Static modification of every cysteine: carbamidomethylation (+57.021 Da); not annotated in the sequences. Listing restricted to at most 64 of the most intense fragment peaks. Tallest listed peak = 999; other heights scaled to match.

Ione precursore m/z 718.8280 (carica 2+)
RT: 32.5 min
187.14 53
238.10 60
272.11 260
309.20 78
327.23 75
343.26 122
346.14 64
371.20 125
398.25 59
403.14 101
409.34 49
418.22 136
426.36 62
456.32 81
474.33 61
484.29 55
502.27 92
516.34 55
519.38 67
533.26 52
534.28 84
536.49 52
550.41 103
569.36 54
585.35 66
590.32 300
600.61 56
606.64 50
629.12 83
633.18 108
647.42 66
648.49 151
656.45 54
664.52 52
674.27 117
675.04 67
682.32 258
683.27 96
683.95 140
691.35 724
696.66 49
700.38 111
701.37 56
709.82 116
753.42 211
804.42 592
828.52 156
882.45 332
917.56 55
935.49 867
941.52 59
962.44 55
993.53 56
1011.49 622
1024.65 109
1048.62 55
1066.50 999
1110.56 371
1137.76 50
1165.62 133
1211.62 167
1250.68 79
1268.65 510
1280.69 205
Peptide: GVDVMMITGDNER
Estimated probability: 0.99
Chemical formula: C57H97N17O22S2; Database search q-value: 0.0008; Measured neutral mass: 1435.641 Da
Annotated peaks: 418.22 y3, 533.26 y4, 590.32 y5, 691.35 y6, 346.14 y6²⁺, 804.42 y7, 935.49 y8, 1066.50 y9, 1165.62 y10, 1280.69 y11, 272.11 b3, 371.20 b4, 502.27 b5, 633.18 b6, 516.34 y4-NH3, 674.27 y6-NH3, 917.56 y8-H2O, 1048.62 y9-H2O, 484.29 b5-H2O, 343.26 a4, 474.33 a5, 709.82 prec-H2O²⁺

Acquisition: Digest: trypsin. MS/MS acquired on Orbitrap Fusion Lumos. Fragments were measured at unit resolution, so match them within 0.5 m/z.